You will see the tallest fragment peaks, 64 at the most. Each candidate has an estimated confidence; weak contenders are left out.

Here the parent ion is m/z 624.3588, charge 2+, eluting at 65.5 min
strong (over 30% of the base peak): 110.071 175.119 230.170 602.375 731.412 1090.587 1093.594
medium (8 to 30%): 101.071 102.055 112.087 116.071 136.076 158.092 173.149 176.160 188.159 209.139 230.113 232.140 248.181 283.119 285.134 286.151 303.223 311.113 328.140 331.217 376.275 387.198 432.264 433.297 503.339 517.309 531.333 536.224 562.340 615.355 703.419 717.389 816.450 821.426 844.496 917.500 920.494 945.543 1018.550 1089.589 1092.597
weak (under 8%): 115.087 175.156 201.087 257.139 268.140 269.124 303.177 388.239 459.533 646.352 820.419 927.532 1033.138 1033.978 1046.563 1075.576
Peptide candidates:
* (tmt)-TTVAELTQR | almost certain, 99%
Modifications: a TMT 6/10/11-plex tag on the N-terminus
Intensity explained: 55%
Cleavages seen: 8 of 8
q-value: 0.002
Taxon: Mus musculus
Interpreted peaks: {"imm(Q)": 101.071, "imm(E)": 102.055, "imm(R-NH3)": 112.087, "y_1-NH3": 158.092, "y_1": 175.119, "internal-AE": 201.087, "internal-TQ": 230.113, "tag ion": 230.170, "y_2-NH3": 286.151, "y_2": 303.177, "a_1": 303.223, "b_1": 331.217, "y_3-NH3": 387.198, "b_2": 432.264, "a_3": 503.339, "y_4": 517.309, "b_3": 531.333, "b_4": 602.375, "parent-H2O(2+)": 615.355, "y_5": 646.352, "a_5": 703.419, "y_6": 717.389, "b_5": 731.412, "y_7": 816.450, "b_6": 844.496, "y_8": 917.500, "b_7-H2O": 927.532, "b_7": 945.543}

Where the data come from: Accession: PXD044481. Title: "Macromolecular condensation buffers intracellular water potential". Sample: Mus musculus. Primary mouse lung fibroblasts were adapted for two weeks to different temperatures and medium osmolarities to study proteome and phosphoproteome adaptation to changes in water potential. Ten samples (five conditions in duplicate) were TMT-labelled, pooled and fractionated. Sample details: material: primary lung fibroblasts; tmt channels: control, hypoosmotic, hyperosmotic, low temperature, high temperature (duplicates) mixed in one run. Proteins were cut into peptides with trypsin. Fragmentation by HCD; spectra measured on Q Exactive.